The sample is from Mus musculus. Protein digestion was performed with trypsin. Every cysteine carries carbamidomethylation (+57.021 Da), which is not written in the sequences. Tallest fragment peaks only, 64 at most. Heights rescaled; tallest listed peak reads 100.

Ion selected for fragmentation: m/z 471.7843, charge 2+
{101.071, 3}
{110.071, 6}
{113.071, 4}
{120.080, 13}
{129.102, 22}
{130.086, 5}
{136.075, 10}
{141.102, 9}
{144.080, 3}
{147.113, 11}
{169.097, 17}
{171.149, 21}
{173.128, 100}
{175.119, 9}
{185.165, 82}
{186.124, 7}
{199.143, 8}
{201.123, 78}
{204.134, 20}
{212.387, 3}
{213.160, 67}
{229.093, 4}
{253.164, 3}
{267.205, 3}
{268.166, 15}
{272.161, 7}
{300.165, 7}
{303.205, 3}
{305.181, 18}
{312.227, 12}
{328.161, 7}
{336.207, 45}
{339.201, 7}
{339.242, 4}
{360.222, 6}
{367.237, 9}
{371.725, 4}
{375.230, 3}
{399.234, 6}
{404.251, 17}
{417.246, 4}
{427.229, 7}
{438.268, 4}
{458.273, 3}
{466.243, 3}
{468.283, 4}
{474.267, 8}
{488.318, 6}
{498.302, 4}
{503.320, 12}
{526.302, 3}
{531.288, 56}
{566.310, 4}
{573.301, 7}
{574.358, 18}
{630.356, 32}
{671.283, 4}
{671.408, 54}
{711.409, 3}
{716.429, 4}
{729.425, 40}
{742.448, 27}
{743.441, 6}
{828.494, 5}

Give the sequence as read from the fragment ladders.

The precursor is at m/z 471.7843, its charge is 2+, and its neutral mass is 941.554 Da.

y ions, from the C-terminus, starting at water plus a proton (19.018):
y1 147.113: +128.095 = K
y2 204.134: +57.021 = G
y3 305.181: +101.047 = T
y4 404.251: +99.070 = V
y5 503.320: +99.069 = V
y6 574.358: +71.038 = A
y7 671.408: +97.050 = P
y8 742.448: +71.040 = A
How far from the last y ion to MH+? 200.11 = a gap that could be L/I + S, or T + V

b series, N-terminal residue first, counted from a proton (1.007):
b2 201.123: +200.116 = a gap that could be L/I + S, or T + V
b3 272.161: +71.038 = A

What the steps support is <200.116>APAVVTGK; they leave the rest open.

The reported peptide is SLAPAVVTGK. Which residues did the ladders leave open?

SL weighs 200.116, for the gap of 200.116.
Its calculated mass is 941.555 Da, and the precursor gives 941.554.

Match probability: 99%
Peak assignments: {"y1": 147.113, "y2": 204.134, "y3": 305.181, "y4": 404.251, "y5": 503.320, "y6": 574.358, "y7": 671.408, "y7²⁺": 336.207, "y8": 742.448, "y8²⁺": 371.725, "b2": 201.123, "b3": 272.161, "y1-H2O": 129.102, "y1-NH3": 130.086, "y2-H2O": 186.124, "a2": 173.128, "internal-AP-CO": 141.102, "internal-AP": 169.097, "internal-VV-CO": 171.149, "internal-VV": 199.143, "internal-PAV": 268.166, "internal-APAV": 339.201, "internal-PAVVT": 468.283}